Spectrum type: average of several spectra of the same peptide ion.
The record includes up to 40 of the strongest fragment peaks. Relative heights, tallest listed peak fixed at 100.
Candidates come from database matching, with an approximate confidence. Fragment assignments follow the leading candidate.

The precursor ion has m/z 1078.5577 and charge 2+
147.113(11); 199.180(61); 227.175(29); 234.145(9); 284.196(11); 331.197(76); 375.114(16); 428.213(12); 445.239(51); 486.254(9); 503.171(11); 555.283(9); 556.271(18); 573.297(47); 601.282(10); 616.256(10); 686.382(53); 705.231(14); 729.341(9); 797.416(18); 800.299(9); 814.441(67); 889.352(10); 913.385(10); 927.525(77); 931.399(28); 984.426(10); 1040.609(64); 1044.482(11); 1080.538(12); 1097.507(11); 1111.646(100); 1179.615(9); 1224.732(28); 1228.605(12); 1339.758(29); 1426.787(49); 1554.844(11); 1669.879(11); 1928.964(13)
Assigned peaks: y1+ = 147.11 | a2+ = 199.18 | b2+ = 227.18 | y2+ = 234.15 | b3+ = 284.20 | y3+ = 331.20 | internal-GSDD = 375.11 | y4-NH3+ = 428.21 | y4+ = 445.24 | b5+ = 486.25 | y5-H2O+ = 555.28 | y5-NH3+ = 556.27 | y5+ = 573.30 | b6+ = 601.28 | y6+ = 686.38 | y7-NH3+ = 797.42 | y7+ = 814.44 | y8+ = 927.53 | y9+ = 1040.61 | y10+ = 1111.65 | y11+ = 1224.73 | y12+ = 1339.76 | y13+ = 1426.79
Putative peptide: LIGSDDQ[+0.9840]SDIALLQIQNPSK
Est. probability: 0.99
Not ruled out: none close
PTMs: deamidation on Q7
Explained intensity: 81%
Cleavages seen: 17 of 19
Protein's organism: Escherichia coli
Order not shown by the fragments: S4-D5

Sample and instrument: The biological source of the sample is Escherichia coli. How were the ions fragmented? By HCD.